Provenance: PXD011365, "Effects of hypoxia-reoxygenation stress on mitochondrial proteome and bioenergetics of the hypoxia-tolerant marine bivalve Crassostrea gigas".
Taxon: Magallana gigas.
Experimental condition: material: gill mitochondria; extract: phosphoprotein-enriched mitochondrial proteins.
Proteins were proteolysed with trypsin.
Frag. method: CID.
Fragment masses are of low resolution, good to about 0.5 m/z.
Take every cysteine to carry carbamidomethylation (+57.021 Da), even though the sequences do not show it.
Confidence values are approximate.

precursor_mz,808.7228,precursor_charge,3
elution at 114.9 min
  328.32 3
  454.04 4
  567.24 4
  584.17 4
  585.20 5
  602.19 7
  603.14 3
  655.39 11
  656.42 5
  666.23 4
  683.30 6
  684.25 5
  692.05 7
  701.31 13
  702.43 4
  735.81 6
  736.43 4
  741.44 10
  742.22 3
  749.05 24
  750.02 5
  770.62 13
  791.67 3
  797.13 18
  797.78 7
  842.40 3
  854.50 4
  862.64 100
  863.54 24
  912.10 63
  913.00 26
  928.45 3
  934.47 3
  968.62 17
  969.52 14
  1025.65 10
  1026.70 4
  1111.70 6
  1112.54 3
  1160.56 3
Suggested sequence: DSN[Deamidated]GNLVNINNADIQADPFVHR
P(correct): 80%
Other candidates: DSNGN[Deamidated]LVNINNADIQADPFVHR (confidence 5%)
The doubt is over which residue is modified.
Neutral mass: 2423.147 Da
Labelled peaks, taking the likeliest candidate: y5^2 at 328.32 | b6-H2O at 584.17 | b6-NH3 at 585.20 | b6 at 602.19 | b6 iso1 at 603.14 | y5 at 655.39 | y5 iso1 at 656.42 | y12^2 at 692.05 | b7 at 701.31 | b7 iso1 at 702.43 | y20^3 at 741.44 | y13^2 at 749.05 | y21^3 at 770.62 | y15^2 at 862.64 | y16^2 at 912.10 | b9 at 928.45 | y17^2 at 968.62 | y8 at 969.52 | y18^2 at 1025.65 | y20^2 at 1111.70